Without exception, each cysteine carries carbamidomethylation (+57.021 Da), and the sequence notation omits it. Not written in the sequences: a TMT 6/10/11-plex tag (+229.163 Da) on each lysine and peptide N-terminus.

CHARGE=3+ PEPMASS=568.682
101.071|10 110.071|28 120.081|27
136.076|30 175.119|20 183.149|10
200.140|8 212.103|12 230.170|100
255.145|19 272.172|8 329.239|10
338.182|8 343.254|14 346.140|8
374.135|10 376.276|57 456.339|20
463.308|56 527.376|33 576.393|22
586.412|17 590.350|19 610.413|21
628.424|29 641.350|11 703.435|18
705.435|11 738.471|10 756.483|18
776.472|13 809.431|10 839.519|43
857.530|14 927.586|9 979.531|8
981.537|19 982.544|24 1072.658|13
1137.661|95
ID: LLATQTAAELSK [99%]
Modified residues: only the fixed ones; Elemental formula: C70[13C]8H136N16[15N]2O23; Calculated mass: 1703.0235 Da; Protein match: Isoform 2 of NADH dehydrogenase [ubiquinone] flavoprotein 3, mitochondrial (NDUFV3, P56181-2); Position in protein: 67-78; Stretches of unproven order: none
What each peak is: 376.276 [y1] | 463.308 [y2] | 576.393 [y3] | 705.435 [y4] | 776.472 [y5] | 343.254 [b1] | 456.339 [b2] | 527.376 [b3] | 628.424 [b4] | 756.483 [b5] | 857.530 [b6] | 610.413 [b4-H2O] | 738.471 [b5-H2O] | 839.519 [b6-H2O] | 101.071 [imm. Q] | 230.170 [intact tag]

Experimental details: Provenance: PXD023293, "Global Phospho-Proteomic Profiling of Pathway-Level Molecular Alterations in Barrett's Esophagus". The specimen is from Homo sapiens. The enzyme used for digestion was trypsin. Instrument used: Q Exactive HF-X. Peaks come from MaxQuant's processed lists, in which most multiply charged fragments are given as 1+.